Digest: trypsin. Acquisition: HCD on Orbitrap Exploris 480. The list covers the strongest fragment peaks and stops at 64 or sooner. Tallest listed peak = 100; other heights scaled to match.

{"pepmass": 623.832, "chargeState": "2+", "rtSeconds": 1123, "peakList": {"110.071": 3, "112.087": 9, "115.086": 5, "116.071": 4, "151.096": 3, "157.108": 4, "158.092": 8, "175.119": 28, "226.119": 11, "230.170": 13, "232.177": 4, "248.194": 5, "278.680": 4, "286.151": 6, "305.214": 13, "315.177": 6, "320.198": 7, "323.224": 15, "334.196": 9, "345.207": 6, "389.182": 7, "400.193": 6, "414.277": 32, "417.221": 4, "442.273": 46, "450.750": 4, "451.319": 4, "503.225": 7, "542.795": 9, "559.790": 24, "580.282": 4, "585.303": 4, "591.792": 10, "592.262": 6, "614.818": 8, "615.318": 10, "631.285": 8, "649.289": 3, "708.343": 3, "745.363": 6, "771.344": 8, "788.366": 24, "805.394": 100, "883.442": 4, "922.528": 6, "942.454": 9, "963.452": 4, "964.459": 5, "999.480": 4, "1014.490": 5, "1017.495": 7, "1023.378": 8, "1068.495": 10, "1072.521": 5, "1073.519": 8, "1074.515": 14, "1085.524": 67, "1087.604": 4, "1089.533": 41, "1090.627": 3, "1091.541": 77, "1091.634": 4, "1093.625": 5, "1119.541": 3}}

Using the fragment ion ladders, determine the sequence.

The neutral mass of the precursor (m/z 623.832, 2+) is 1245.649 Da.

y series, C-terminal residue first, counted from water plus a proton (19.018):
y1 175.119: +156.101 = R
y3 417.221: +242.102 = maybe N + Q; order not shown
y4 580.282: +163.061 = Y
y5 708.343: +128.061 = Q
y6 805.394: +97.051 = P
Mass difference, last y ion to MH+: 441.26 = H with the terminal +304.21

Reading, N- to C-terminus: [+304.2071]-HPQY<242.102>R (unresolved stretches are given as masses).

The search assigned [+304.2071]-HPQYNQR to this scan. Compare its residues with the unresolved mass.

NQ accounts for the 242.102 gap (calc. 242.102).
The whole peptide comes to 1245.654 Da, against 1245.649 measured.

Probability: 98%
Labelled peaks:
110.071,imm H
112.087,imm R-17
157.108,y1-18
158.092,y1-17
175.119,y1
286.151,y2-17
305.214,intact tag
389.182,PQY internal
400.193,y3-17
414.277,a1
417.221,y3
442.273,b1
503.225,PQYN internal
580.282,y4
615.318,precursor-17^2
631.285,PQYNQ internal
708.343,y5
788.366,y6-17
805.394,y6